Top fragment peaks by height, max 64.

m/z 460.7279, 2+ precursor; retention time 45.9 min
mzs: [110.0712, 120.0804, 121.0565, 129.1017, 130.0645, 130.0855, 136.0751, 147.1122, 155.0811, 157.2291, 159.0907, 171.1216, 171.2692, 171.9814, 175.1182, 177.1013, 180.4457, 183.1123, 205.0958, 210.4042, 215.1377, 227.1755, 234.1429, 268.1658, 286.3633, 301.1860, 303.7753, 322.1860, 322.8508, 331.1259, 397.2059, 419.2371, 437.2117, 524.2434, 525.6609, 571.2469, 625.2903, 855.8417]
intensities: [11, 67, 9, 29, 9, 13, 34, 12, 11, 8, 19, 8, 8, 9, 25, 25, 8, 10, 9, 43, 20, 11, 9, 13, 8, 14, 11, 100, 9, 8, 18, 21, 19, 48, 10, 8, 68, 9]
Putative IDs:
1. (-17.03)-QALTSDFR: high, 99%
PTMs: cyclisation to pyroglutamate on the N-terminus
Precursor mass error: +1.4 ppm
Share of listed intensity explained: 50%
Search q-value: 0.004
Precursor neutral mass: 919.441 Da
Order taken from the database: Q1-L3
Ion assignments:
- 175.1182: y1 +R
- 322.1860: y2 +F
- 437.2117: y3 +D
- 524.2434: y4 +S
- 625.2903: y5 +T
- 397.2059: b4
- 155.0811: a2
- 268.1658: a3
- 215.1377: int(LT)
- 120.0804: immonium F

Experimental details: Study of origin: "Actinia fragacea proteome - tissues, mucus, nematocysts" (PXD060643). Taxonomy: Actinia fragacea. Conditions of this sample: extract: SDT buffer protein extract, trypsin digest. The protease here was trypsin. What were the spectra measured on? Q Exactive HF.